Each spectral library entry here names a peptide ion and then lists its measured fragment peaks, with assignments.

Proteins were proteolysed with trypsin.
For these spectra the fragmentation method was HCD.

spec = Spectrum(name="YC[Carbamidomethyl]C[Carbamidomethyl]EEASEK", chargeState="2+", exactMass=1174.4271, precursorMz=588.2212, mass=[84.045,84.082,86.097,91.055,94.705,102.056,107.050,110.072,116.017,119.049,129.103,130.087,133.043,136.076,139.050,144.012,147.044,147.113,164.071,175.120,178.065,181.097,199.072,207.113,213.032,217.083,230.059,240.135,258.145,262.086,262.140,270.110,276.155,290.049,290.080,296.107,304.041,307.075,321.069,324.102,359.103,363.188,393.124,416.214,419.123,434.225,450.112,490.162,497.685,506.689,545.255,559.188,563.267,577.192,579.154,650.193,674.299,692.310,834.329,835.320,852.340,994.362,995.358,1012.372], int=[2,7,3,5,2,3,2,1,1,4,9,6,14,100,2,1,2,11,1,1,5,50,2,8,2,1,2,1,4,2,1,2,4,1,5,8,1,6,4,12,2,13,3,2,8,11,2,3,4,12,3,1,9,1,1,1,3,13,2,4,35,1,2,13], ion=["imm E-H2O","imm K-NH3","","","","imm E","","","","","y1-H2O","y1-NH3","imm C(cam)","imm Y","","","","y1","","","","","internal SE-H2O","","","internal SE","","","y2-H2O","internal C[Carbamidomethyl]E-CO","","","y2","","internal C[Carbamidomethyl]E","a2","","","internal C[Carbamidomethyl]C[Carbamidomethyl]","b2","","y3","","y4-H2O","internal C[Carbamidomethyl]EE","y4","internal C[Carbamidomethyl]C[Carbamidomethyl]E","internal C[Carbamidomethyl]EEA","y8-H2O^2","y8^2","y5-H2O","","y5","","internal C[Carbamidomethyl]C[Carbamidomethyl]EE","","y6-H2O","y6","y7-H2O","y7-NH3","y7","y8-H2O","","y8"])
Confidence: firm

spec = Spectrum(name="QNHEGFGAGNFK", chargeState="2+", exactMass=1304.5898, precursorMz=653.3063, mass=[91.055,101.072,110.072,119.049,120.081,127.087,129.102,130.087,133.061,136.076,147.113,155.082,175.119,178.087,181.061,185.165,197.104,198.088,223.108,225.099,226.083,233.093,235.144,248.161,251.103,267.110,276.170,294.181,335.146,345.131,362.159,363.141,380.168,396.157,424.223,448.230,465.246,492.184,532.252,548.276,549.206,589.274,593.304,635.792,636.281,644.295,644.795,677.313,733.410,740.383,770.319,792.335,797.394,880.368,891.402,916.434,926.438,994.414,995.396,1054.459,1055.472,1063.495,1064.492,1149.562], int=[6,5,35,5,47,7,31,21,6,100,28,5,6,7,5,7,5,8,23,10,11,8,11,7,12,8,5,23,12,5,8,22,8,6,5,7,9,15,18,5,5,5,14,12,12,14,35,6,9,5,6,18,28,6,13,5,11,5,9,6,8,5,7,7], ion=["","a1","imm H","","imm F","","y1-H2O","y1-NH3","","","y1","","","","","","","","","b2-H2O","b2-NH3","","","","","internal HE","y2-H2O","y2","","","b3-H2O","b3-NH3","b3","","","","y4","b4-NH3","y10^2","","b5-NH3","y11^2","y6","","","prec-H2O^2","prec-NH3^2","","","","b7","","y8","b9-H2O","","","y9","b10-H2O","b10-NH3","","","y10","y10 M+1",""])
Confidence: firm

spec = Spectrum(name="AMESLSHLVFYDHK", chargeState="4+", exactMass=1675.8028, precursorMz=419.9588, mass=[120.081,126.055,127.087,127.097,129.102,130.087,136.076,147.113,156.077,171.077,173.129,175.090,185.165,188.074,197.104,199.072,201.124,203.085,208.072,215.140,223.156,225.099,233.095,236.067,251.149,253.093,261.090,266.162,284.172,320.171,338.183,350.220,381.188,399.198,409.255,416.156,425.215,437.251,508.251,518.234,529.776,535.231,536.247,538.299,544.251,562.263,563.231,573.291,595.328,621.337,637.368,649.332,667.339,673.351,673.841,691.317,709.332,724.363,748.398,775.381,790.390,808.397,903.472,921.489], int=[40,6,100,4,10,8,19,12,11,9,16,45,4,9,7,6,5,8,5,5,5,34,13,4,8,14,5,17,39,4,24,4,6,13,5,6,8,4,6,6,4,4,24,6,6,18,4,10,5,5,6,19,5,6,4,8,25,4,9,4,6,15,4,14], ion=["imm F","","","","y1-H2O","y1-NH3","imm Y","y1","","","","a2","","","","","","b2","","","","","","","","","","y2-H2O","y2","internal LSH-H2O","internal LSH","internal HLV","y3-H2O","y3","","internal YDH","internal SLSH","internal SHLV","","","y8^2","","","","y4-H2O","y4","","y9^2","","","","","","y11^2","","y5-H2O","y5","","","","y6-H2O","y6","y7-H2O","y7"])
Confidence: firm

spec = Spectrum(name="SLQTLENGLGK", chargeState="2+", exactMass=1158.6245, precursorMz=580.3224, mass=[84.045,84.081,86.097,87.056,101.071,102.056,104.054,110.072,120.081,129.066,129.102,130.087,136.076,147.113,171.113,173.129,175.119,183.113,183.150,185.092,187.144,197.128,199.072,199.181,201.124,204.135,209.104,211.145,212.103,213.088,215.139,230.114,242.151,243.133,258.145,322.188,324.229,329.182,374.240,375.236,386.204,421.260,471.257,488.278,524.285,550.299,599.314,610.294,617.324,663.386,703.412,724.337,730.411,731.405,732.395,831.457,837.421,846.431,931.388,942.492,950.504,959.518,961.500,1047.557], int=[26,9,100,7,36,9,3,14,9,3,11,6,10,9,3,61,11,3,13,3,3,5,3,10,15,11,7,12,5,3,8,3,4,4,3,6,3,4,6,4,3,3,11,7,7,9,4,4,8,4,7,9,7,4,3,14,9,3,4,7,9,5,3,4], ion=["imm E-H2O","imm K-NH3","imm L/I","imm N","imm Q","imm E","","","","","y1-H2O","y1-NH3","","y1","internal GL","a2","","b2-H2O","","","internal TL-CO","internal TL-H2O","","","b2","y2","","","internal QT-H2O","","internal TL","internal QT","internal LQ","internal LE","","","","b3","y4","","","","y5-NH3","y5","","","y6-H2O","","y6","","","","y7","","","y8","","","","y9-NH3","","y9","",""])
Confidence: firm

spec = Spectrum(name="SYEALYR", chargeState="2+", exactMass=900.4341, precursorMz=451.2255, mass=[70.066,72.082,74.061,84.045,84.082,86.097,87.056,88.040,101.072,102.056,110.072,114.092,120.081,129.103,130.087,131.082,133.043,136.076,147.113,158.092,159.077,159.113,167.081,175.119,178.087,185.165,187.108,195.075,197.129,199.181,200.139,201.087,204.135,213.087,217.138,223.108,227.176,231.097,241.082,243.170,244.166,249.160,251.103,260.197,265.118,294.181,303.177,314.172,321.155,331.234,338.182,370.124,402.271,418.229,434.238,515.355,522.304,632.336,633.338,644.392,651.347,674.351,715.449,789.405], int=[10,24,5,13,10,67,11,3,3,14,7,4,7,12,11,3,3,30,16,3,6,37,2,20,8,4,7,3,3,8,3,4,2,4,2,100,3,3,5,5,6,2,12,5,3,5,3,3,7,4,7,2,6,4,3,3,24,6,7,2,37,3,2,2], ion=["","","","imm E-H2O","","imm L/I","","","","imm E","","","","","","","","imm Y","","y1-NH3","","","","y1","","","","","","","","internal EA","","","","a2","","","","","","","b2","","","","","internal EAL","y2-NH3","","y2","","","","y3-NH3","","y4","","y5-H2O","","y5","","",""])
Confidence: good

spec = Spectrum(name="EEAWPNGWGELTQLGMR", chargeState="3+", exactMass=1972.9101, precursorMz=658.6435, mass=[136.076,147.113,159.078,159.092,167.082,171.114,175.119,187.072,187.087,187.144,195.077,197.129,199.181,201.087,201.124,212.103,213.087,215.140,230.113,231.098,241.082,258.124,259.093,263.139,269.125,284.125,284.197,312.119,330.128,343.199,363.181,369.286,410.183,427.208,438.178,455.206,470.205,476.266,488.215,495.199,498.197,516.211,587.299,604.326,606.331,613.271,622.288,624.240,641.269,675.324,699.339,705.373,712.355,720.855,721.360,730.365,813.406,818.456,926.480,947.497,986.517,1004.521,1006.516,1248.614], int=[28,12,11,100,9,9,25,9,12,8,7,9,7,8,11,19,11,9,12,16,13,10,23,82,23,9,47,20,30,8,45,16,19,12,10,10,18,42,8,7,12,8,8,37,7,8,7,8,19,7,7,81,10,7,17,10,8,49,7,20,14,67,17,8], ion=["","","internal GE-CO","imm W","","internal LG","y1","internal GE","","internal LT-CO","","internal LT-H2O","","internal EA","","internal PN","","internal LT","internal TQ","a2","b2-H2O","internal AW","b2","","internal PNG","","","b3-H2O","b3","internal LTQ","y3","","","","","internal WPNG","","y4","a4","","b4-H2O","b4","y5-NH3","y5","","","","","internal PNGWGE","","","y6","","y13-H2O^2","","","","y7","","y8","y9-H2O","y9","",""])
Confidence: firm